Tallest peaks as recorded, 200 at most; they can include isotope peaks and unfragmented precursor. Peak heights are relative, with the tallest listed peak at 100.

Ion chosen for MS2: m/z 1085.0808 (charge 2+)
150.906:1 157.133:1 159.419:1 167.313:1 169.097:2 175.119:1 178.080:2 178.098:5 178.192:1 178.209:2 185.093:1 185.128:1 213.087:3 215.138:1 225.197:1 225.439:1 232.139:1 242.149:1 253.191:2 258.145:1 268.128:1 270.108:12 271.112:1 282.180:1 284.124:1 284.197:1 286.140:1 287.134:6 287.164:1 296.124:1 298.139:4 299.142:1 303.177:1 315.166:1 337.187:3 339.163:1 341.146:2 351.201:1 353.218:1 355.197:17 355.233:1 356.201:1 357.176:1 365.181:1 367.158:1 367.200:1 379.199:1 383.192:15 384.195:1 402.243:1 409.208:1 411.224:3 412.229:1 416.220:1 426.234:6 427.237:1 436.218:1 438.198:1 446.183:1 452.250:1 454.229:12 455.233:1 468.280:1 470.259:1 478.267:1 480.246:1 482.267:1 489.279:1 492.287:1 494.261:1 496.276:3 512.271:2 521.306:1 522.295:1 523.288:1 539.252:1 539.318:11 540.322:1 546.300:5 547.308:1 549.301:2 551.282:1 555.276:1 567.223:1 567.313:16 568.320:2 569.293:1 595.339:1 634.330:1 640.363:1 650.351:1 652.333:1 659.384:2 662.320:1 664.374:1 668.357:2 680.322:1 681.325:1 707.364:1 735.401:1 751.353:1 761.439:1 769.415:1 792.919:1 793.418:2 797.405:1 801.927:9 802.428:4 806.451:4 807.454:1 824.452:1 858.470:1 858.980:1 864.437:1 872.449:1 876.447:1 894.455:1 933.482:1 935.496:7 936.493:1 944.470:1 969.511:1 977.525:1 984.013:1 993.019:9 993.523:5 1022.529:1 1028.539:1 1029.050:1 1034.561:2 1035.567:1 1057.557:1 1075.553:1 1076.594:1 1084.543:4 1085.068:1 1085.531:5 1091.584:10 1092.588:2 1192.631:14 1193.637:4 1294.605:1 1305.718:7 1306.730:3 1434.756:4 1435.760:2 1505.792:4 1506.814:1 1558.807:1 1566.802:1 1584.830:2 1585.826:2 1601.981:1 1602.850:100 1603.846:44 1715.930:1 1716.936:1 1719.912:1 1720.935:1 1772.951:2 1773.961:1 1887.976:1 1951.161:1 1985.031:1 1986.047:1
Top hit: IAPDGIPAEITGVEFLGSVQR
Posterior probability: 99%
Elemental formula: C97H157N25O31; Monoisotopic mass: 2168.1477 Da; Precursor mass error: -0.3 ppm; Protein: ABC transporter related protein (Pden_0832, A1B0A0); Stretches of unproven order: none
Fragment assignments:
175.119 → y(1)
303.177 → y(2)
402.243 → y(3)
489.279 → y(4)
546.300 → y(5)
659.384 → y(6)
806.451 → y(7)
935.496 → y(8)
1034.561 → y(9)
1091.584 → y(10)
1192.631 → y(11)
1305.718 → y(12)
1434.756 → y(13)
1505.792 → y(14)
1602.850 → y(15)
801.927 → y(15)++
1715.930 → y(16)
858.470 → y(16)++
1772.951 → y(17)
1887.976 → y(18)
1985.031 → y(19)
993.019 → y(19)++
1028.539 → y(20)++
185.128 → b(2)
282.180 → b(3)
454.229 → b(5)
567.313 → b(6)
735.401 → b(8)
864.437 → b(9)
977.525 → b(10)
1584.830 → y(15)-H2O
792.919 → y(15)-H2O++
793.418 → y(15)-NH3++
984.013 → y(19)-H2O++
379.199 → b(4)-H2O
436.218 → b(5)-H2O
549.301 → b(6)-H2O
157.133 → a(2)
426.234 → a(5)
539.318 → a(6)
169.097 → AP internal
185.093 → PD-CO internal
213.087 → PD internal
215.138 → IT internal
258.145 → TGV internal
270.108 → PDG internal
284.124 → APD internal
286.140 → DGI internal
298.139 → PAE internal
315.166 → SVQ internal
341.146 → APDG internal
383.192 → PDGI internal
411.224 → IPAE internal
480.246 → PDGIP internal
512.271 → PAEIT internal
551.282 → PDGIPA internal
569.293 → PAEITG internal
271.112 → PDG internal iso1
299.142 → PAE internal iso1
384.195 → PDGI internal iso1
412.229 → IPAE internal iso1
427.237 → a(5) iso1
455.233 → b(5) iso1
540.322 → a(6) iso1
547.308 → y(5) iso1
568.320 → b(6) iso1
802.428 → y(15)++ iso1
807.454 → y(7) iso1
858.980 → y(16)++ iso1
936.493 → y(8) iso1
993.523 → y(19)++ iso1
1029.050 → y(20)++ iso1
1035.567 → y(9) iso1
1092.588 → y(10) iso1
1193.637 → y(11) iso1
1306.730 → y(12) iso1
1435.760 → y(13) iso1
1585.826 → y(15)-H2O iso1
1603.846 → y(15) iso1
1716.936 → y(16) iso1
1773.961 → y(17) iso1
1986.047 → y(19) iso1

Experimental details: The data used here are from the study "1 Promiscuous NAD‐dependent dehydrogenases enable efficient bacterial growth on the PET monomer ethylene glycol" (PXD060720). The sample was taken from Paracoccus denitrificans SD1. Proteolysis was carried out with trypsin. The instrument was Orbitrap Exploris 480, and the fragmentation method was HCD.